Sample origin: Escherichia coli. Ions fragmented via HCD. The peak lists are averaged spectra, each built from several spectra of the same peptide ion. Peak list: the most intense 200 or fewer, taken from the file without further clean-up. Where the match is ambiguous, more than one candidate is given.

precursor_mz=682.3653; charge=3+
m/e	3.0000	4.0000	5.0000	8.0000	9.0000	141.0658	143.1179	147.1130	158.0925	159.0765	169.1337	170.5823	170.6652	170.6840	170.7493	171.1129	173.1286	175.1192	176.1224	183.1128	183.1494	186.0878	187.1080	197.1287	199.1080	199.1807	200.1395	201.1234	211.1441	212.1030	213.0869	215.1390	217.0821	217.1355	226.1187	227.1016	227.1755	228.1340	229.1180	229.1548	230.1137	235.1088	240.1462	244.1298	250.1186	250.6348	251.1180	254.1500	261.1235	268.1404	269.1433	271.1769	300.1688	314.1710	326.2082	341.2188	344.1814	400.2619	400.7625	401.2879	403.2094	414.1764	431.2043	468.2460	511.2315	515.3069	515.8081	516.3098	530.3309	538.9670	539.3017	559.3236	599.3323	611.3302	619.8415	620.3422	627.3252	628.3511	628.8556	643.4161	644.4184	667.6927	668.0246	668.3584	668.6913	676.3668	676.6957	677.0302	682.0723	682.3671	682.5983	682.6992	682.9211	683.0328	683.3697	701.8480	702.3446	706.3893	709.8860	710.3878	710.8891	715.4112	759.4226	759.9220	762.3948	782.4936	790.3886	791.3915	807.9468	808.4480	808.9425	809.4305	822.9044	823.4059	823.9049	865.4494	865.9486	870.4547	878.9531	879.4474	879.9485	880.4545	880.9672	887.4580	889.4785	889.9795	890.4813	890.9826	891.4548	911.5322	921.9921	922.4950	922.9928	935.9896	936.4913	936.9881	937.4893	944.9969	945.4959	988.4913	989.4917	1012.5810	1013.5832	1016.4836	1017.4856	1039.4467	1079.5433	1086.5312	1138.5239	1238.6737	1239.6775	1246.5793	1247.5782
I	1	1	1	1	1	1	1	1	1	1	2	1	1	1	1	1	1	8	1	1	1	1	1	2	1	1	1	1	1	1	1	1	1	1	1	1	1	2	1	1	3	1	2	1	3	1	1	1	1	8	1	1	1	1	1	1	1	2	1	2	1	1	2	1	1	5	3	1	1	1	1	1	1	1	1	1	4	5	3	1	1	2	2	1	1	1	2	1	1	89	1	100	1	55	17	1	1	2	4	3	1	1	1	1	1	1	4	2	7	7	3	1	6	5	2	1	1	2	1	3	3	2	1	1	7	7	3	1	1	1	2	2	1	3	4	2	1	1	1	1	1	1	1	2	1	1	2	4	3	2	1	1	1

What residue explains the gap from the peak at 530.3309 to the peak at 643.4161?
The interval measures 113.0852 and matches leucine or isoleucine (L/I), residue mass 113.0841.

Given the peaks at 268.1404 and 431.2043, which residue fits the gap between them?
The gap equals 163.0639 and corresponds to tyrosine (Y), which has a residue mass of 163.0633.

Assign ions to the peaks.
158.0925  y1-NH3
169.1337  internal-PV-CO
175.1192  y1
176.1224  y1 13C
197.1287  internal-PV
199.1080  internal-PE-CO
199.1807  internal-II-CO
227.1016  internal-PE
227.1755  internal-II
240.1462  a2
261.1235  internal-YP
268.1404  b2
269.1433  b2 13C
271.1769  y2-NH3
400.2619  y6++
400.7625  y6++ 13C
401.2879  y3
403.2094  a3
414.1764  b3-NH3
431.2043  b3
511.2315  b4-NH3
515.3069  y8++
515.8081  y8++ 13C
516.3098  y8++ 13C2
530.3309  y4
538.9670  y13+++
539.3017  y13+++ 13C
599.3323  a5
619.8415  y10-NH3++
620.3422  y10-NH3++ 13C
627.3252  b5
628.3511  y10++
628.8556  y10++ 13C
643.4161  y5
644.4184  y5 13C
676.3668  prec-H2O+++
676.6957  prec-H2O+++ 13C
677.0302  prec-H2O+++ 13C2
682.3671  prec+++
682.6992  prec+++ 13C
683.0328  prec+++ 13C2
683.3697  prec+++ 13C3
701.8480  b11++
702.3446  b11++ 13C
709.8860  y11++
710.3878  y11++ 13C
710.8891  y11++ 13C2
759.4226  y12++
759.9220  y12++ 13C
762.3948  a6
782.4936  y6-NH3
790.3886  b6
791.3915  b6 13C
807.9468  y13++
808.4480  y13++ 13C
808.9425  y13++ 13C2
809.4305  y13++ 13C3
822.9044  b13++
823.4059  b13++ 13C
823.9049  b13++ 13C2
879.4474  b14++
879.9485  b14++ 13C
880.4545  b14++ 13C2
880.9672  y14-NH3++
889.4785  y14++
889.9795  y14++ 13C
890.4813  y14++ 13C2
890.9826  y14++ 13C3
911.5322  y7-NH3
935.9896  b15++
936.4913  b15++ 13C
936.9881  b15++ 13C2
937.4893  b15++ 13C3
988.4913  a8
989.4917  a8 13C
1012.5810  y8-NH3
1013.5832  y8-NH3 13C
1016.4836  b8
1017.4856  b8 13C
1238.6737  y10-NH3
1239.6775  y10-NH3 13C
1246.5793  b10
1247.5782  b10 13C

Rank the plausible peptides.
Q[-17.0265]RYPVYPETERLEIIR
P(correct): 0.99